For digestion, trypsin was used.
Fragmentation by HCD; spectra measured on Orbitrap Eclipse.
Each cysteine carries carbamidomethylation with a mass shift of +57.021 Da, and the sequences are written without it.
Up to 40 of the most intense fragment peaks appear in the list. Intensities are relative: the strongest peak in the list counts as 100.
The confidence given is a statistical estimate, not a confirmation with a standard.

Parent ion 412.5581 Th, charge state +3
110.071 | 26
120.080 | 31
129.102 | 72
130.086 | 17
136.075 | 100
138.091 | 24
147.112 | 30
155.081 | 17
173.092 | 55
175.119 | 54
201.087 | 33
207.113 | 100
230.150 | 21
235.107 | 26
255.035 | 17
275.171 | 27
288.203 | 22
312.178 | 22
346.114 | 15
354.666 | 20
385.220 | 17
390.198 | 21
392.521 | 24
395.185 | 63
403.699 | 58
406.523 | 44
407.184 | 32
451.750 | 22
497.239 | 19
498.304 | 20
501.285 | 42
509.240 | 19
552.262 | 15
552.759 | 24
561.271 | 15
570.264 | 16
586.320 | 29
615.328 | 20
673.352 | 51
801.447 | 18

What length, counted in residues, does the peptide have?
Residues: 12.

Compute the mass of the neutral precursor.
Evaluating 3 × (m/z − 1.00728) gives 1234.652 Da.

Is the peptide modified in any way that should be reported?
No modification to report.

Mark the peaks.
129.102,y1-H2O
130.086,y1-NH3
136.075,immonium Y
138.091,y3^2+
147.112,y1
207.113,a2
235.107,b2
275.171,y3
390.198,y4
451.750,y9^2+
501.285,y10^2+
586.320,y6
673.352,y7
801.447,y8

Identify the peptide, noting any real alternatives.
{"AYVTKSPVDAGK": "99%"}

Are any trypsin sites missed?
Missed cleavages: 1; C-terminal to K5.

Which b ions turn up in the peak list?
b2.